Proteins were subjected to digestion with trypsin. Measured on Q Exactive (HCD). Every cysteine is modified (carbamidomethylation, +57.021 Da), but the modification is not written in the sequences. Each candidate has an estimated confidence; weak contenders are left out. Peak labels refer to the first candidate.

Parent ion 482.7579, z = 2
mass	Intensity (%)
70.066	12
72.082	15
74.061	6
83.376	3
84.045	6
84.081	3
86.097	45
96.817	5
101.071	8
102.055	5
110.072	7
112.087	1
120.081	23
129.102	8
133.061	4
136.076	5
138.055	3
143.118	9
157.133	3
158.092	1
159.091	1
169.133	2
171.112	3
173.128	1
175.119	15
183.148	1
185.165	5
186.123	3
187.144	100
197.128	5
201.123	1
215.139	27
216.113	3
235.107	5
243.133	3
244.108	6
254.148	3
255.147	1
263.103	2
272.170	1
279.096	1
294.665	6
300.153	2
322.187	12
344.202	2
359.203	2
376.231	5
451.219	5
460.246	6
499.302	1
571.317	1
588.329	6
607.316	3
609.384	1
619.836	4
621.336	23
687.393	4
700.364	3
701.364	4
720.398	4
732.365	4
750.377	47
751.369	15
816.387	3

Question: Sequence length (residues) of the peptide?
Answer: Number of residues: 8.

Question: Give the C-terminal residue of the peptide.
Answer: R (arginine).

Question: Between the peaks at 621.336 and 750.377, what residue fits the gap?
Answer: With a residue mass of 129.043, glutamate (E) matches the gap of 129.041.

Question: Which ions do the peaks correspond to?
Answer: 175.119 [y1 +R] | 322.187 [y2 +F] | 621.336 [y5 +GIE] | 750.377 [y6 +E] | 215.139 [b2 +TL] | 158.092 [y1-NH3] | 732.365 [y6-H2O] | 197.128 [b2-H2O] | 74.061 [a1] | 187.144 [a2] | 143.118 [internal-GI-CO] | 171.112 [internal-GI] | 243.133 [internal-LE] | 300.153 [internal-LEG] | 84.045 [imm(E-H2O)] | 86.097 [imm(L/I)] | 102.055 [imm(E)] | 112.087 [imm(R-NH3)] | 120.081 [imm(F)]

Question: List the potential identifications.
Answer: TLEGIEFR
Chance of being right: 95%
Also possible: nothing close

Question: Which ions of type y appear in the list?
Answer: y1, y2, y5 and y6.